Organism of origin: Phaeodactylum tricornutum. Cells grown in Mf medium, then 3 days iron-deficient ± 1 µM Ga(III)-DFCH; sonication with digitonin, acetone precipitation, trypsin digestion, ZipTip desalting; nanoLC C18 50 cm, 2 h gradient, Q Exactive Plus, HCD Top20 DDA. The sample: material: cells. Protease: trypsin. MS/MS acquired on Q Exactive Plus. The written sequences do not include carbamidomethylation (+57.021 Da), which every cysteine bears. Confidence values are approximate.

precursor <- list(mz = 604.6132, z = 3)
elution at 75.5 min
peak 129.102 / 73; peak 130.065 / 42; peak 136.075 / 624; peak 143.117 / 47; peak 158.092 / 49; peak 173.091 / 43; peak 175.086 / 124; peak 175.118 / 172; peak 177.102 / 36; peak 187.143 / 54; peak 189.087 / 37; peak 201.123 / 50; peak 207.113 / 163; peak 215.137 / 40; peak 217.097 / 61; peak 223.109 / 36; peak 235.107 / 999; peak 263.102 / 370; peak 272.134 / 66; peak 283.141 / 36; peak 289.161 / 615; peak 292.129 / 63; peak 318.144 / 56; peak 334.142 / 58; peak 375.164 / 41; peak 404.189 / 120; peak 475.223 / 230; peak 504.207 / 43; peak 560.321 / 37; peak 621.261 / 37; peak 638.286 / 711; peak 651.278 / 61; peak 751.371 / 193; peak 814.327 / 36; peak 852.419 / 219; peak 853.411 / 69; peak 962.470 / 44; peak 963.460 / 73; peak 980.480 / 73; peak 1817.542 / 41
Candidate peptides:
- DFATSFYQTLYADNR, probability 99%
Molecular formula: C82H114N20O27
Error: +0.9 ppm
Cleavages seen: 10 of 14
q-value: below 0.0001
Protein match: Cytosol aminopeptidase domain-containing protein (PHATRDRAFT_1884, B7FVX9)
Organism: Phaeodactylum tricornutum
Residues whose order the peaks leave open: D1-F2, T4-Y7
Assigned peaks:
ion	m/z
y1	175.12
y2	289.16
y3	404.19
y4	475.22
y5	638.29
y6	751.37
y7	852.42
y8	980.48
b2	263.10
b3	334.14
y1-NH3	158.09
y2-NH3	272.13
y5-NH3	621.26
y8-H2O	962.47
y8-NH3	963.46
b5-H2O	504.21
b6-H2O	651.28
b7-H2O	814.33
a2	235.11
int. AT	173.09
int. TL-CO	187.14
int. TS	189.09
int. TL	215.14
int. YQ	292.13
imm Y	136.08